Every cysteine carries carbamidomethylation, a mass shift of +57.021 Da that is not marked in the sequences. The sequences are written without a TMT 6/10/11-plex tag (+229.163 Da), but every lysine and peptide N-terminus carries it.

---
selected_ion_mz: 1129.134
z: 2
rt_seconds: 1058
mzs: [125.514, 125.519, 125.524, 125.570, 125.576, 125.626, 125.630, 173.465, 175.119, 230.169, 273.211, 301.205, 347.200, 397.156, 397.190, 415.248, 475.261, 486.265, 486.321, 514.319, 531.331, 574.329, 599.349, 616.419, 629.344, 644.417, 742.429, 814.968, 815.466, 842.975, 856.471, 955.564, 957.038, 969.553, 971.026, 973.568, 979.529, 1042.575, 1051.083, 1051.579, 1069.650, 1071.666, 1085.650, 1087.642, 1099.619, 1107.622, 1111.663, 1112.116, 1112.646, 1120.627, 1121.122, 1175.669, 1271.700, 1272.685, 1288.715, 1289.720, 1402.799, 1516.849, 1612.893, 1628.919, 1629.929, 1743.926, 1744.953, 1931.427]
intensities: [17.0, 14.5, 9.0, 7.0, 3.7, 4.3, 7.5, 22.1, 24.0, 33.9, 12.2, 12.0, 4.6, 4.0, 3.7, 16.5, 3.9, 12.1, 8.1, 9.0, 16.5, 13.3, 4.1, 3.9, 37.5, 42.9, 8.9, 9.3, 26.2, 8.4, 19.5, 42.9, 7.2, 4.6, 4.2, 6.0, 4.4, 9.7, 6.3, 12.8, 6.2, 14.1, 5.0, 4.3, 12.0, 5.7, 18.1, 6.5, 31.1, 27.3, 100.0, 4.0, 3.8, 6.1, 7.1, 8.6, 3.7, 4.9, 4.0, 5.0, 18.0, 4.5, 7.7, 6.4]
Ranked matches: {"ANVDLNINKNEVQATR": "99%"}
Modifications: only the fixed ones | Theoretical neutral mass: 2256.2592 Da | Share of listed intensity explained: 32% | Protein: isopentenyl-diphosphate Delta-isomerase (CTHT_0033420, G0S5S2) | Species: Chaetomium thermophilum
Marked peaks: 175.119 y_1; 347.200 y_3; 475.261 y_4; 574.329 y_5; 1288.715 y_9; 1628.919 y_12; 814.968 y_12(2+); 301.205 b_1; 415.248 b_2; 514.319 b_3; 629.344 b_4; 742.429 b_5; 856.471 b_6; 969.553 b_7; 1271.700 y_9-NH3; 273.211 a_1; 486.321 a_3; 1120.627 prec-NH3(2+); 230.169 intact tag; 1289.720 y_9 iso1

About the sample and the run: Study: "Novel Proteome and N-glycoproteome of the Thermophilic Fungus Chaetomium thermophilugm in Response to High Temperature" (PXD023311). The sample was sourced from Thermochaetoides thermophila. Proteolysis: trypsin. Acquisition details: instrument Q Exactive Plus, fragmentation HCD.